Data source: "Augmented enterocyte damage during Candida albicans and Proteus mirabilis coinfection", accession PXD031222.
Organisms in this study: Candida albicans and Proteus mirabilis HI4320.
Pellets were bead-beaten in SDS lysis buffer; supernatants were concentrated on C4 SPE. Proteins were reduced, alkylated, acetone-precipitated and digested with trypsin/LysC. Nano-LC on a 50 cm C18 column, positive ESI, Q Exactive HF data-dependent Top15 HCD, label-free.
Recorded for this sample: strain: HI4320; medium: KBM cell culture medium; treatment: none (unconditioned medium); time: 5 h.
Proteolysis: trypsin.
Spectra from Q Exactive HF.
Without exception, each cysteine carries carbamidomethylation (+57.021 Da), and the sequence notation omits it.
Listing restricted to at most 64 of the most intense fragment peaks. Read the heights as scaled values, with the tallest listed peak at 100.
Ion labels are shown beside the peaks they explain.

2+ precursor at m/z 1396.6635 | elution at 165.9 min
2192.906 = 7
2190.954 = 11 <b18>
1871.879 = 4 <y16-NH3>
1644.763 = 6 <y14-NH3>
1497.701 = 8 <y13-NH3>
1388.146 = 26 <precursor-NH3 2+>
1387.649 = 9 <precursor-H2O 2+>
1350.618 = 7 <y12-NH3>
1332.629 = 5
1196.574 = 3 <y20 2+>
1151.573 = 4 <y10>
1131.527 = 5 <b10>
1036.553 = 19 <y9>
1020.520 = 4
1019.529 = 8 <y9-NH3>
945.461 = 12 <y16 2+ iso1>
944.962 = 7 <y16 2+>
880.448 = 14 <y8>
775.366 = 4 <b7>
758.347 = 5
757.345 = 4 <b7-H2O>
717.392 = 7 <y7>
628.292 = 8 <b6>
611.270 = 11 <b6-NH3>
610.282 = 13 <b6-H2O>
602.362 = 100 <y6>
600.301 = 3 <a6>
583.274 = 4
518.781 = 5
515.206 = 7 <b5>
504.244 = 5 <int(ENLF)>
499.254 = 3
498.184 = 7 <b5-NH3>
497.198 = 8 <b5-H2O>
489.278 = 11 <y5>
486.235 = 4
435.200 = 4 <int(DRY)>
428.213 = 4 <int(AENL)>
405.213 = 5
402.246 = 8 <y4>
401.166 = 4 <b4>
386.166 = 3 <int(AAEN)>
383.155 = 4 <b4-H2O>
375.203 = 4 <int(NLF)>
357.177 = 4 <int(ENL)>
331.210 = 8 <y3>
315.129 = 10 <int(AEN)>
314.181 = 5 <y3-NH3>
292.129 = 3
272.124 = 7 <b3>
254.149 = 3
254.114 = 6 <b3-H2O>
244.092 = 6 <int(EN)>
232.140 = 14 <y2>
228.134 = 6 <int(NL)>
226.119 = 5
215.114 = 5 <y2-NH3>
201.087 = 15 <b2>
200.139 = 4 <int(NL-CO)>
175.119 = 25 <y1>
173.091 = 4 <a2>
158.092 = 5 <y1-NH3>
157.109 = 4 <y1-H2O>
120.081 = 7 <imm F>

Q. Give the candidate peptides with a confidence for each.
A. EAAENLFENLFFSEDRYDLSAVGR (99%)

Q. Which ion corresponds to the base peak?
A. The peak at m/z 602.362 belongs to y6, i.e. the last 6 residues (LSAVGR), charge 1+.

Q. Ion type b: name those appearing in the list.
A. b2, b3, b4, b5, b6, b7, b10 and b18.